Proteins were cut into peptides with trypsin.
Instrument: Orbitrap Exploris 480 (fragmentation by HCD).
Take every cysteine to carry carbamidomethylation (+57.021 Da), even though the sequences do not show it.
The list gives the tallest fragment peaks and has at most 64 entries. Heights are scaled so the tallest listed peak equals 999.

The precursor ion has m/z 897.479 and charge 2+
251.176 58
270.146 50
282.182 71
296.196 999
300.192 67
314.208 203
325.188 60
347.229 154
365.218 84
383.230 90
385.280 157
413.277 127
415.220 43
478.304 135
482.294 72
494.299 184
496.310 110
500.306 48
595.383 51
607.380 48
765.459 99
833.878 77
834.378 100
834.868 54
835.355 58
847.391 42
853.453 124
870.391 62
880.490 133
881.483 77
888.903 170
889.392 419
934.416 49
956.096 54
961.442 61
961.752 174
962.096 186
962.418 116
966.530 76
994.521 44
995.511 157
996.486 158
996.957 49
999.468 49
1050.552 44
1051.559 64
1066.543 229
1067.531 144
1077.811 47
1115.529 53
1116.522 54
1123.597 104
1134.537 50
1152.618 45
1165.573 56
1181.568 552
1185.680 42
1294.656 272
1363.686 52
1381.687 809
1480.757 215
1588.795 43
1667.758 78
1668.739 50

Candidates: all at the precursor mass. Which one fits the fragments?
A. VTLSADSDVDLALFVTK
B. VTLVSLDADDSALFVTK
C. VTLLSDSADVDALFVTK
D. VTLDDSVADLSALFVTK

Answer: B
Series b and y, matched ions: 6 for A, 13 for B, 6 for C and 7 for D.

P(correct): 99%
Annotated peaks: 347.229 = y(3), 494.299 = y(4), 607.380 = y(5), 765.459 = y(7), 995.511 = y(9), 1066.543 = y(10), 1181.568 = y(11), 1294.656 = y(12), 1381.687 = y(13), 1480.757 = y(14), 314.208 = b(3), 413.277 = b(4), 500.306 = b(5), 1363.686 = y(13)-H2O, 296.196 = b(3)-H2O, 482.294 = b(5)-H2O, 595.383 = b(6)-H2O, 385.280 = a(4), 282.182 = internal LVS-H2O, 300.192 = internal LVS, 415.220 = internal VSLD